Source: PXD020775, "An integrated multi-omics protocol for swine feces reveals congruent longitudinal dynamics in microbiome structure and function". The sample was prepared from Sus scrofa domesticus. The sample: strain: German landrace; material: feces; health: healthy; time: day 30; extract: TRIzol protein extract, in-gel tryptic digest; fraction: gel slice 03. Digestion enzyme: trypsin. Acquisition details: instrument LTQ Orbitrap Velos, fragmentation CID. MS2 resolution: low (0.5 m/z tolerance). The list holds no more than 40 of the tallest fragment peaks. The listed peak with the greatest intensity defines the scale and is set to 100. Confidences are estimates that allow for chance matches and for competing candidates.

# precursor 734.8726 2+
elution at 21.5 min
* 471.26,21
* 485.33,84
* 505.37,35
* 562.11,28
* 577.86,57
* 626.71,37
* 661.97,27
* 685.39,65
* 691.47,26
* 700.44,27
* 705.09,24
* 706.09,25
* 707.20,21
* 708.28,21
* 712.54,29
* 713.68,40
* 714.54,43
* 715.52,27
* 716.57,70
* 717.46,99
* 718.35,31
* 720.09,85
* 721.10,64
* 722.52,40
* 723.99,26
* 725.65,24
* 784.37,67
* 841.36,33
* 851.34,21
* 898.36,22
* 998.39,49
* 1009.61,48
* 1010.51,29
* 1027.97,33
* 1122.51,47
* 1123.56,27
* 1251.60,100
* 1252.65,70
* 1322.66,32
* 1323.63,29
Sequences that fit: {"AQDRPSEGPALEAK": 0.99}
Mods: none
Mass error: -0.8 ppm
Intensity explained: 45%
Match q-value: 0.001
Neutral mass: 1467.731 Da
Fragment annotation:
| m/z | ion |
|---|---|
| 471.26 | b4 |
| 505.37 | b10(2+) |
| 577.86 | y11(2+) |
| 661.97 | b13(2+) |
| 685.39 | y7 |
| 725.65 | parent-H2O(2+) |
| 784.37 | b7 |
| 841.36 | b8 |
| 998.39 | y10 |
| 1009.61 | b10 |
| 1010.51 | b10 13C |
| 1122.51 | b11 |
| 1123.56 | b11 13C |
| 1251.60 | b12 |
| 1252.65 | b12 13C |
| 1322.66 | b13 |
| 1323.63 | b13 13C |